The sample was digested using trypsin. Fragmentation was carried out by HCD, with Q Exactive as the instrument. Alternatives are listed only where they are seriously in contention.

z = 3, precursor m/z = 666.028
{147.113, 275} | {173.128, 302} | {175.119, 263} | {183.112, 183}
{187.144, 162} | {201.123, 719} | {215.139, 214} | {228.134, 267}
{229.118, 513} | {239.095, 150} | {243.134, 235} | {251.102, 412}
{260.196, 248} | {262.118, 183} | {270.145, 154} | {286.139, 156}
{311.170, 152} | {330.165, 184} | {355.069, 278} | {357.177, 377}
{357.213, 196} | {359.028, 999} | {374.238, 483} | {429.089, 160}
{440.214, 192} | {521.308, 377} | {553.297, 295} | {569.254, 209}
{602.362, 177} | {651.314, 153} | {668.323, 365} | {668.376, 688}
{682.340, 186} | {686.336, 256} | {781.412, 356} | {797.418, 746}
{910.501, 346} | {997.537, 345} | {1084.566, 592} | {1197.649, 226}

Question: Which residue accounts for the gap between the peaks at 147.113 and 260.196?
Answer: Spacing 113.083 -> leucine or isoleucine (L/I), residue mass 113.084.

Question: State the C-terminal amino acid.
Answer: Lysine, symbol K.

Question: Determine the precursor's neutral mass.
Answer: Using (m/z − 1.00728) × 3, the mass is 1995.062 Da.

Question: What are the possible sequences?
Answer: VEGAVETIISSLEFFNLK [99%]

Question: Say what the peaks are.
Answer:
  147.113 y1
  260.196 y2
  374.238 y3
  521.308 y4
  668.376 y5
  797.418 y6
  910.501 y7
  997.537 y8
  1084.566 y9
  1197.649 y10
  229.118 b2
  286.139 b3
  357.177 b4
  686.336 b7
  357.213 y3-NH3
  668.323 b7-H2O
  781.412 b8-H2O
  201.123 a2
  187.144 int TI-CO
  215.139 int TI
  228.134 int NL
  243.134 int LE
  262.118 int FN
  330.165 int VET